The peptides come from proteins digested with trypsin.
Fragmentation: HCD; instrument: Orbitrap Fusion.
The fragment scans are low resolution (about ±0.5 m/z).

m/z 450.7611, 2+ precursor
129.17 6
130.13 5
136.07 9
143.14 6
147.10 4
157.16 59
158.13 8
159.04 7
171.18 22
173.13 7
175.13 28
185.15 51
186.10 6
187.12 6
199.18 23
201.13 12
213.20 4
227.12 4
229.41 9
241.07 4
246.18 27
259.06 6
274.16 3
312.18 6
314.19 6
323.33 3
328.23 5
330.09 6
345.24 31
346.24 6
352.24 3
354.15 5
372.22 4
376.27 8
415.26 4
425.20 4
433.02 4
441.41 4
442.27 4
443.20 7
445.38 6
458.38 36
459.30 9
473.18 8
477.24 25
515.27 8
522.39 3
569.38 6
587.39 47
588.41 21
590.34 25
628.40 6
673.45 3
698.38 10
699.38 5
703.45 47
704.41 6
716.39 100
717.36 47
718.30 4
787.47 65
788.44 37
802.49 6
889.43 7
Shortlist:
#1 LAEEIVAR - moderate, 65%
#2 LAEELVAR - very weak, 35%
These differ only by I and L, which have the same mass.
Observed mass: 899.508 Da
What each peak is for the first candidate: [(157.16, "a2"), (175.13, "y1"), (185.15, "b2"), (246.18, "y2"), (314.19, "b3"), (328.23, "y3-NH3"), (345.24, "y3"), (415.26, "a4"), (425.20, "b4-H2O"), (443.20, "b4"), (458.38, "y4"), (459.30, "y4+i"), (569.38, "y5-H2O"), (587.39, "y5"), (588.41, "y5+i"), (698.38, "y6-H2O"), (716.39, "y6"), (717.36, "y6+i"), (787.47, "y7"), (788.44, "y7+i")]